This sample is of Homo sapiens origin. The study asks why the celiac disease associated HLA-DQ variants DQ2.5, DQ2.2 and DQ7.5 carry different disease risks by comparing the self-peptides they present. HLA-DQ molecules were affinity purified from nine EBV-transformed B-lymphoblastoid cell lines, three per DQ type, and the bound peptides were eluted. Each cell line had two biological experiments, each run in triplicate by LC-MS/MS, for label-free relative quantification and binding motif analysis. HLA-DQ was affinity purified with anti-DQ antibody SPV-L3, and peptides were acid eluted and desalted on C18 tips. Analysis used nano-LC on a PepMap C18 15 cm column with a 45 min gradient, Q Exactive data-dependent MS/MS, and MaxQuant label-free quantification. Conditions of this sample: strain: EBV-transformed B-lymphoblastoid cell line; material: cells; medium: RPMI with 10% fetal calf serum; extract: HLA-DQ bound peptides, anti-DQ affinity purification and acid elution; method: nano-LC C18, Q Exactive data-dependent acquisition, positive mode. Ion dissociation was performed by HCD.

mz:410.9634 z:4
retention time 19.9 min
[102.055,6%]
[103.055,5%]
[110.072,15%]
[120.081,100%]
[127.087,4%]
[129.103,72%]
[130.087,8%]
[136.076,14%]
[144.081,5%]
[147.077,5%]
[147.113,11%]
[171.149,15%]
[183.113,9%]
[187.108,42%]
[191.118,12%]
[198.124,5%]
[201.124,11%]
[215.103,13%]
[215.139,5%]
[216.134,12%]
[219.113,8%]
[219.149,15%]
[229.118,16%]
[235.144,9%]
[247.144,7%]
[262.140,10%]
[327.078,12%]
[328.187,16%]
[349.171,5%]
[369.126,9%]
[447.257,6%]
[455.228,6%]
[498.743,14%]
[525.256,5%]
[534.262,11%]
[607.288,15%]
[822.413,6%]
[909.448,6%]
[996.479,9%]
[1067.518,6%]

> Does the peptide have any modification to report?
Yes. Present: carbamidomethylation on C11.

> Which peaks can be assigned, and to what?
120.08 = F immonium, 129.10 = y1-H2O, 130.09 = y1-NH3, 147.11 = y1, 187.11 = y3-NH3²⁺, 191.12 = int. FA-CO, 198.12 = int. SK-H2O, 201.12 = a2, 215.10 = int. DV, 216.13 = int. SK, 219.11 = int. FA, 219.15 = int. VF-CO, 229.12 = b2, 247.14 = int. VF, 262.14 = y2, 328.19 = b3, 447.26 = y4, 455.23 = y8²⁺, 498.74 = y9²⁺, 525.26 = y10-H2O²⁺, 534.26 = y10²⁺, 607.29 = y5, 822.41 = y7, 909.45 = y8, 996.48 = y9, 1067.52 = y10

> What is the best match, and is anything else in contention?
LDVVFASSSKC(cam)GKDK (confidence 0.99)

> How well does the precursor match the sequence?
The expected m/z is 410.9633, making the error +0.3 ppm.

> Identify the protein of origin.
Cation-independent mannose-6-phosphate receptor (IGF2R, P11717), residues 2222 to 2236.